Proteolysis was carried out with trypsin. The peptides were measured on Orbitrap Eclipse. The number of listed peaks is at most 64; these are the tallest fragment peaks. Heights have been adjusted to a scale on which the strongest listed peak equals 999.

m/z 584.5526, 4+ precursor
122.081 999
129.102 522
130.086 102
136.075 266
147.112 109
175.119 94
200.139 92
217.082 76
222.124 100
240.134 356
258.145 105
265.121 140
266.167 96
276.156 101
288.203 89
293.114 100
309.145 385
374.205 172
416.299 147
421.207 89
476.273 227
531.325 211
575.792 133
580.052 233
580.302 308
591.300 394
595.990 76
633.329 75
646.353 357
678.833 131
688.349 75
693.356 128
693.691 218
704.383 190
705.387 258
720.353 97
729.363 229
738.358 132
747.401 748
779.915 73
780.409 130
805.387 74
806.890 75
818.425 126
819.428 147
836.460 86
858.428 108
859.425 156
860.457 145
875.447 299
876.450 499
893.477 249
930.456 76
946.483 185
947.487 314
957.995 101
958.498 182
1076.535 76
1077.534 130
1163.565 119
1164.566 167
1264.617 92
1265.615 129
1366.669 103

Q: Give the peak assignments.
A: Y immonium 136.08, y1 175.12, y3-NH3++ 200.14, b2-H2O 240.13, b2 258.15, y4++ 266.17, y2 288.20, y6++ 374.21, y3 416.30, b3 421.21, y4 531.33, precursor-H2O++++ 580.05, precursor-NH3++++ 580.30, y16+++ 595.99, y5 646.35, b12-H2O++ 678.83, y18+++ 693.36, y18+++ M+1 693.69, b13-H2O++ 729.36, b13++ 738.36, y6 747.40, y14++ 779.92, y14++ M+1 780.41, y15++ 836.46, y16++ 893.48, y17++ 958.00, y17++ M+1 958.50

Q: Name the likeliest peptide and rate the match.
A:
1) EKYENLTRPAGDTLTDDKLR | 99%